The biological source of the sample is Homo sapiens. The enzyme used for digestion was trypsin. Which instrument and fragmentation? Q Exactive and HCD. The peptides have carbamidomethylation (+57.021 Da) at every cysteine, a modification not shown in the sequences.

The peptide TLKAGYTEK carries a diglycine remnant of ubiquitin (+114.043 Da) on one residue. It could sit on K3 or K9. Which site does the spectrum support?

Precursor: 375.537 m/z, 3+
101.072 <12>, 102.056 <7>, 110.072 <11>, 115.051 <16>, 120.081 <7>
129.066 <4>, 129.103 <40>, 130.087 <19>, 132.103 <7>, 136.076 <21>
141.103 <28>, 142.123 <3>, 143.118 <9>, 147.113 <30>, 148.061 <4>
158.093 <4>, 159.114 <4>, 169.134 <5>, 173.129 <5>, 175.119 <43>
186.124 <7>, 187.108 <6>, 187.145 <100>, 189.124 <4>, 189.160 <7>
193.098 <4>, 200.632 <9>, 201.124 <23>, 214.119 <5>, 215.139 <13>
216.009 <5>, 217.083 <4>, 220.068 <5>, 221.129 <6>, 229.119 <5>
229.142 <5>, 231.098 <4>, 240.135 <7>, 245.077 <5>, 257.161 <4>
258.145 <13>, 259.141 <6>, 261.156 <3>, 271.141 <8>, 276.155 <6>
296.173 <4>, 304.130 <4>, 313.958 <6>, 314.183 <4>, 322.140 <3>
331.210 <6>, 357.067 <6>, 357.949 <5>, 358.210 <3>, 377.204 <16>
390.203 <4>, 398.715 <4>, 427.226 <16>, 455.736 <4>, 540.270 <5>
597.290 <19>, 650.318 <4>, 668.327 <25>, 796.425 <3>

The site turns out to be K3: TLK(gg)AGYTEK. Agreement with y1 at 147.113, y5 at 597.290 and y6 at 668.327 is found for K3 but not for K9.

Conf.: high
Fragment annotation: 147.11 is y1, 276.16 is y2, 377.20 is y3, 540.27 is y4, 597.29 is y5, 668.33 is y6, 455.74 is y7^2+, 215.14 is b2, 229.14 is b3^2+, 129.10 is y1-H2O, 130.09 is y1-NH3, 258.15 is y2-H2O, 650.32 is y6-H2O, 187.15 is a2, 101.07 is internal-AG-CO, 129.07 is internal-AG, 231.10 is internal-TE, 304.13 is internal-GYT-H2O, 314.18 is internal-K(gg)A, 322.14 is internal-GYT, 102.06 is immonium E, 136.08 is immonium Y